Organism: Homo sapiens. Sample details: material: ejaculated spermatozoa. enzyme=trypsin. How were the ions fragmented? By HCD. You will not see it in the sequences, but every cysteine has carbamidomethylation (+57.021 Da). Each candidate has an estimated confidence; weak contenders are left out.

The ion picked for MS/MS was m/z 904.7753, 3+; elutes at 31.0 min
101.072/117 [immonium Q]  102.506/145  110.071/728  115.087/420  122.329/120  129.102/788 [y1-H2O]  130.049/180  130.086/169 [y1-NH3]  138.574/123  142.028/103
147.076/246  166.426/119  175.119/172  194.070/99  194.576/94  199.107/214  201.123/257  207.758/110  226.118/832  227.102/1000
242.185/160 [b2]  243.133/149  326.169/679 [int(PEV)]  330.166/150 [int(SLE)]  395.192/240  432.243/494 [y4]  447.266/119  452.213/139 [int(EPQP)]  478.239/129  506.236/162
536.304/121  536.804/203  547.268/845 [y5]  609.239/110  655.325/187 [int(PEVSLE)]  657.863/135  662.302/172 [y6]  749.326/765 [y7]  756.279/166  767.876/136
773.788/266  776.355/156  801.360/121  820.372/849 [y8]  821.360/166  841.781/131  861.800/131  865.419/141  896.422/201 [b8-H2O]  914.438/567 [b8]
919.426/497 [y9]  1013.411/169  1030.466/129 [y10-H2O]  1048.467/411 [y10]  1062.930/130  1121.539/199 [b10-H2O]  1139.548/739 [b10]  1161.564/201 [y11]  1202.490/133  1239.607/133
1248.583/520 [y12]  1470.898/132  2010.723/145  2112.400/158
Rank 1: IKALEDDEPQPEVSLEVASDN[Deamidated]GVEK
Match confidence: 99%
PTMs: deamidation on N21
Precursor mass error: +0.6 ppm
Backbone bonds with an ion: 12 of 24
Protein: Interferon-inducible GTPase 5 (IRGC, Q6NXR0)
Protein positions: 401-425
Organism: Homo sapiens
Order not shown by the fragments: I1-K2, A3-E8, P9-Q10, P11-V13, G22-K25